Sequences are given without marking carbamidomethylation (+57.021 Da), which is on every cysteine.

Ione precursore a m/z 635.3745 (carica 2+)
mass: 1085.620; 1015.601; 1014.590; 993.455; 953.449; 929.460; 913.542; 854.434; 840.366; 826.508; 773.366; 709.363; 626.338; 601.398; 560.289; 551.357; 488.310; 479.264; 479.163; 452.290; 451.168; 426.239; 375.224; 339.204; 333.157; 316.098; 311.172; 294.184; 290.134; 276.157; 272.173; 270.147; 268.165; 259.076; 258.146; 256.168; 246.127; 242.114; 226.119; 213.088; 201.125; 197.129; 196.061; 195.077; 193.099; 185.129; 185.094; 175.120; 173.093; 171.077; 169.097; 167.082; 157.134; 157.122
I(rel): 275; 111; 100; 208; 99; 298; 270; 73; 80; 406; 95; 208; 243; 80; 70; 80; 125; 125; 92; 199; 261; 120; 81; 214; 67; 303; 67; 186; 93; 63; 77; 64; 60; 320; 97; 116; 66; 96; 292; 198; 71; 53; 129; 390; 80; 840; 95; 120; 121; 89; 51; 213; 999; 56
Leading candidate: ALATSPQILVEK
Assignment confidence: 99%
Share of listed intensity explained: 52% | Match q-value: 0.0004 | From protein: Carbamoyl phosphate synthase arginine-specific large chain (THAPSDRAFT_40323, B8BZG0) | Order not fixed by the main ion series: A1-L2, P6-Q7, E11-K12
Peaks accounted for:
m/z 157.134: a_2+
m/z 167.082: SP-H2O internal
m/z 173.093: AT internal
m/z 185.094: SP internal
m/z 185.129: b_2+
m/z 226.119: PQ internal
m/z 256.168: b_3+
m/z 258.146: y_2-H2O+
m/z 276.157: y_2+
m/z 339.204: b_4-H2O+
m/z 375.224: y_3+
m/z 426.239: b_5-H2O+
m/z 452.290: PQIL internal
m/z 488.310: y_4+
m/z 551.357: PQILV internal
m/z 601.398: y_5+
m/z 826.508: y_7+
m/z 913.542: y_8+
m/z 1014.590: y_9+
m/z 1015.601: y_9+ isotope
m/z 1085.620: y_10+

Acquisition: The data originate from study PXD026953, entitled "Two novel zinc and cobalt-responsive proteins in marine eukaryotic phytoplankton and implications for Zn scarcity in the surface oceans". Conditions of this sample: organism: Thalassiosira pseudonana; strain: CCMP1335; material: whole cells; treatment: cobalt added (no zinc); time: log phase; medium: EDTA-buffered trace metal seawater medium. Protease: trypsin. The mass spectrometer was Q Exactive.